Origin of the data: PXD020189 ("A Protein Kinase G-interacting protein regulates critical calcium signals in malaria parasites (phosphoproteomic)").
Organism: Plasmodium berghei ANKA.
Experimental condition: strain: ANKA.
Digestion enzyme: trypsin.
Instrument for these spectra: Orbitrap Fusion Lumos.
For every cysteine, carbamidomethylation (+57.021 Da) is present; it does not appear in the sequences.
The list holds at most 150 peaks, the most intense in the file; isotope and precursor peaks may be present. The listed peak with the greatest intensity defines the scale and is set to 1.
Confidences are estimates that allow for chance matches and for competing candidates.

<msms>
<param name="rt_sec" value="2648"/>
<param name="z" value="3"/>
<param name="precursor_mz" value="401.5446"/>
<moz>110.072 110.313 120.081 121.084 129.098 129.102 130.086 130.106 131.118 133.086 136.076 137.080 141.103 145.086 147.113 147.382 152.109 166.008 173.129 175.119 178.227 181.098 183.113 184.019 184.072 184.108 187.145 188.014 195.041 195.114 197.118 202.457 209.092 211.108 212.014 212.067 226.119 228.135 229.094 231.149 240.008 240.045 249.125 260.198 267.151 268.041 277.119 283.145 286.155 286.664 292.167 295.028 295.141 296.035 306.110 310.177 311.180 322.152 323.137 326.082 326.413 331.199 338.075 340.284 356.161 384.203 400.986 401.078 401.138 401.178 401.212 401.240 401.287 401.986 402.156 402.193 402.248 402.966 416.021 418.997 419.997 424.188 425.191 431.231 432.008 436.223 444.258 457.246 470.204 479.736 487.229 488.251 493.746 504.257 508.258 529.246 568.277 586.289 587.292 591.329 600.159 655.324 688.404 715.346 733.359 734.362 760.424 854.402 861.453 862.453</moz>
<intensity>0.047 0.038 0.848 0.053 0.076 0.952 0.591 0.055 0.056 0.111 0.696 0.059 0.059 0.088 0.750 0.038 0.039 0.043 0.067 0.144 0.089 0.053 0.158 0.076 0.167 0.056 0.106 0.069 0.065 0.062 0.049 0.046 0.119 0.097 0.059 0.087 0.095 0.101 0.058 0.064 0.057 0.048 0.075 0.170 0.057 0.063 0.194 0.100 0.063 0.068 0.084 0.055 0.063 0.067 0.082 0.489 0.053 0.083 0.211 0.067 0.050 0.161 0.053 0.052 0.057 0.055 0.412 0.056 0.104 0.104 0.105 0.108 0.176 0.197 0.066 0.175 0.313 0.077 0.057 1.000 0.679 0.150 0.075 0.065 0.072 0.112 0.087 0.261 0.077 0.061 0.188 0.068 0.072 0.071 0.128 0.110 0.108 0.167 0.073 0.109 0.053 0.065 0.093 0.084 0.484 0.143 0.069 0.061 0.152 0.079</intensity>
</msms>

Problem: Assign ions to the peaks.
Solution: 147.113 (y1 +K); 310.177 (y2 +Y); 457.246 (y3 +F); 586.289 (y4 +E); 733.359 (y5 +F); 861.453 (y6 +K); 431.231 (y6(2+)); 488.251 (y7(2+) +N); 228.135 (b2 +LN); 129.102 (y1-18); 130.086 (y1-17); 292.167 (y2-18); 568.277 (y4-18); 715.346 (y5-18); 479.736 (y7-17(2+)); 211.108 (b2-17); 424.188 (internal-FEF); 504.257 (internal-NNKF); 120.081 (Imm-F); 136.076 (Imm-Y); 121.084 (Imm-F iso1); 130.106 (y1-18 iso1); 137.080 (Imm-Y iso1); 311.180 (y2 iso1); 425.191 (internal-FEF iso1); 587.292 (y4 iso1); 734.362 (y5 iso1); 862.453 (y6 iso1)

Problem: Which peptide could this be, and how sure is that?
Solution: LNNKFEFYK
Match probability: 99%

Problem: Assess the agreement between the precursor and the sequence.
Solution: The calculated m/z comes out at 401.5450, for an error of -1.0 ppm.

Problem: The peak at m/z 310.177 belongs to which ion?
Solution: m/z 310.177 is due to y2, that is, the last 2 residues (YK), charge 1+.